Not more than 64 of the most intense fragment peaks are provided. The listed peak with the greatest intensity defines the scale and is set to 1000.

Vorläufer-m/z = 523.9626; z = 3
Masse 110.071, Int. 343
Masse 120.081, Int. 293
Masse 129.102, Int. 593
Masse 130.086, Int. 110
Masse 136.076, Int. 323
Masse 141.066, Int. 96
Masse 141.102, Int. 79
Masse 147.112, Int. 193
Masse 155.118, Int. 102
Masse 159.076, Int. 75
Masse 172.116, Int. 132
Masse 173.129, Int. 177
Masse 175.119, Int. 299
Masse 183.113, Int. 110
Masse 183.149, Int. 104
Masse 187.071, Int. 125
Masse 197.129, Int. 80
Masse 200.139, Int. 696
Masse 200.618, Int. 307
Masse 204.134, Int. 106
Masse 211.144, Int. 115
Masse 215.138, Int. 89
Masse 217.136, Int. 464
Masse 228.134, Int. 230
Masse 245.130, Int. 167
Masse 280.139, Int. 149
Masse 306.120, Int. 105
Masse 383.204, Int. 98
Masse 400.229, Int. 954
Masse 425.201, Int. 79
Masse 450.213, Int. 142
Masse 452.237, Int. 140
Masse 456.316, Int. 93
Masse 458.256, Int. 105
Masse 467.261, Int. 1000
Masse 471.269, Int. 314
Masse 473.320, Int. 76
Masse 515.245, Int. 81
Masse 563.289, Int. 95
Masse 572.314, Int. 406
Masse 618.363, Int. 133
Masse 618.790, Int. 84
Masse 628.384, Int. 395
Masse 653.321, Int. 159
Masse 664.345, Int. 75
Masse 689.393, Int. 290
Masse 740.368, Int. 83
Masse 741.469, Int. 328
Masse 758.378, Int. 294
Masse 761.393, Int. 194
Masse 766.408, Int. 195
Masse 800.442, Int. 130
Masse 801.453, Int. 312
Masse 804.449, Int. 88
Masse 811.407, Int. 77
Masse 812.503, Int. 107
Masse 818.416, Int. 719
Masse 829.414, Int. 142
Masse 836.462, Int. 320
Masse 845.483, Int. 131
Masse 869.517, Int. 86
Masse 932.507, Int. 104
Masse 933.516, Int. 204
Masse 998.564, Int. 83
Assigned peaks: [(120.081, "immonium F"), (175.119, "y1"), (200.618, "y4++"), (204.134, "b4-NH3++"), (383.204, "y4-NH3"), (400.229, "y4"), (471.269, "y5"), (572.314, "y6"), (628.384, "b6"), (740.368, "y8-H2O"), (741.469, "b7"), (758.378, "y8"), (811.407, "y9-H2O"), (812.503, "b8"), (829.414, "y9"), (869.517, "b9"), (998.564, "b10")]
Best candidate: KPVVGFIAGETAPAGR
Certainty: 99%
Not ruled out: n/a
Calculated monoisotopic mass: 1568.8675 Da | Error: -1.0 ppm | Cleavages seen: 8 of 15 | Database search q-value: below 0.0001 | Protein: Succinate--CoA ligase [ADP-forming] subunit alpha (sucD, A0A1H4RTW8) | Protein positions: 229-244 | Stretches of unproven order: K1-F6, P13-G15
Another precursor seems to contribute: NIGPTIMSGR (2+), giving b2 228.134, y4 450.213, y6 664.345, y7 761.393, y8 818.416

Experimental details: Sample source (organism): Maribacter sp. MAR_2009_72. Conditions of this sample: strain: MAR_2009_72 (DSM 29384); material: cells; medium: HaHa_100V with 0.3 g/L casamino acids; treatment: galactose; dose: 2 g/L; time: harvest at OD600 0.25. Proteolysis was carried out with trypsin. The peptide ions were fragmented by HCD; the mass spectrometer was Q Exactive HF.